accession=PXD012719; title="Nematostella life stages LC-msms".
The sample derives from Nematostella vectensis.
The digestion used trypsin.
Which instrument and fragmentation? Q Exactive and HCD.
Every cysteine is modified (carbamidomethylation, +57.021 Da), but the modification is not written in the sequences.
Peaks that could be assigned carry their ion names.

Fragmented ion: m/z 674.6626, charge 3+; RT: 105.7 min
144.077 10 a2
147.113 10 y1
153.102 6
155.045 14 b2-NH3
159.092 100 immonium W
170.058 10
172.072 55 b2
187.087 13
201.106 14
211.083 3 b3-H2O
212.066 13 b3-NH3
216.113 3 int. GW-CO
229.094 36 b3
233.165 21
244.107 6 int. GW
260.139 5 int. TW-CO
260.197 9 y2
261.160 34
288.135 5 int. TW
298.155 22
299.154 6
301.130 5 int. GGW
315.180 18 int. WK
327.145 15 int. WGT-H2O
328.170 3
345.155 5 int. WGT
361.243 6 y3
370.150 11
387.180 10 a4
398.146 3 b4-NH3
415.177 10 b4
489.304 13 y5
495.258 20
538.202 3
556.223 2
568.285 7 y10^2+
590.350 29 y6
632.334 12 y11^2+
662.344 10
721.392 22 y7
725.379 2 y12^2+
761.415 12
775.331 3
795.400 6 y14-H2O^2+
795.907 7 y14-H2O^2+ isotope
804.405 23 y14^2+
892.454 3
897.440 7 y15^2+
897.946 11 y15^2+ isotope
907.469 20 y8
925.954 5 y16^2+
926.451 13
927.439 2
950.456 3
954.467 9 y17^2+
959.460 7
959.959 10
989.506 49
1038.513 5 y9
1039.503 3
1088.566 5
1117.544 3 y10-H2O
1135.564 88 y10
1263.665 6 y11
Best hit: NGGWGTWKPMWMTGATLK
Probability: 99%
Formula: C93H136N24O23S2
Calculated monoisotopic mass: 2020.9652 Da
Bond coverage: 15 of 17
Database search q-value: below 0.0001
From protein: Glyoxylate reductase/hydroxypyruvate reductase (NEMVEDRAFT_v1g185114, A7S382)
Protein positions: 130-147
Species: Nematostella vectensis
Precursor neutral mass: 2020.966 Da
Order taken from the database: G5-T6, G14-A15
Probable co-eluting peptide: FLVPMVIESTGR (2+, m/z 674.87): b2 261.160, y6 662.344, y7 761.415, y8 892.454, y9 989.506